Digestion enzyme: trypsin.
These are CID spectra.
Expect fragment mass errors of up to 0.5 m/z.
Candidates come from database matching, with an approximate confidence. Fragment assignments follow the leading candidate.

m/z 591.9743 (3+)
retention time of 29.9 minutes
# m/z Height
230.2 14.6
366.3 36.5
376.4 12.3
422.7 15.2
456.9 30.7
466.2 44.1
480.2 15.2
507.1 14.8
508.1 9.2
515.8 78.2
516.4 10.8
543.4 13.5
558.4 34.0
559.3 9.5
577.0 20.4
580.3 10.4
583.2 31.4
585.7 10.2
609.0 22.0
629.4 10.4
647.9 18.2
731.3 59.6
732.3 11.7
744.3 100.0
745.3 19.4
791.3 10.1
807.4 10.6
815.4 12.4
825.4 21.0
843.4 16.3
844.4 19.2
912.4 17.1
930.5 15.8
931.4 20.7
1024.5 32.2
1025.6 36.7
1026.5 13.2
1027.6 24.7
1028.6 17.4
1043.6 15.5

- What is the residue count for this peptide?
  Residue count: 15.

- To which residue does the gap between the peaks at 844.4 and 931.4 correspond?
  The gap amounts to 87.0; the matching residue is serine (S) at residue mass 87.0.

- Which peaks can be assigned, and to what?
  480.2 [y4] | 731.3 [y6 +HN] | 366.3 [y6^2] | 844.4 [y7 +L] | 931.4 [y8 +S] | 515.8 [y9^2 +V] | 609.0 [y11^2 +AD] | 558.4 [b4] | 629.4 [b5 +A] | 744.3 [b6 +D] | 843.4 [b7 +V] | 930.5 [b8 +S] | 1043.6 [b9 +L] | 647.9 [b11^2 +HN] | 825.4 [b7-H2O] | 912.4 [b8-H2O] | 456.9 [b8-H2O^2] | 1025.6 [b9-H2O] | 791.3 [b14-H2O^2] | 422.7 [y7^2 or b7^2] | 466.2 [y8^2 or b8^2] | 559.3 [b4 13C] | 732.3 [y6 13C] | 745.3 [b6 13C] | 1026.5 [b9-H2O 13C]

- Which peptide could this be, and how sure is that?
  [TMT6plex]-AAADADVSLHNFSAR - high

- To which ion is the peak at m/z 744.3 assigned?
  Peak at m/z 744.3, assigned b6: the first 6 residues (AAADAD), charge 1+.

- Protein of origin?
  Proteasome assembly chaperone 4 (Psmg4, P0C7N9, Mus musculus), residues 6 to 20.

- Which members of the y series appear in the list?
  y4, y6, y7, y8, y9 and y11.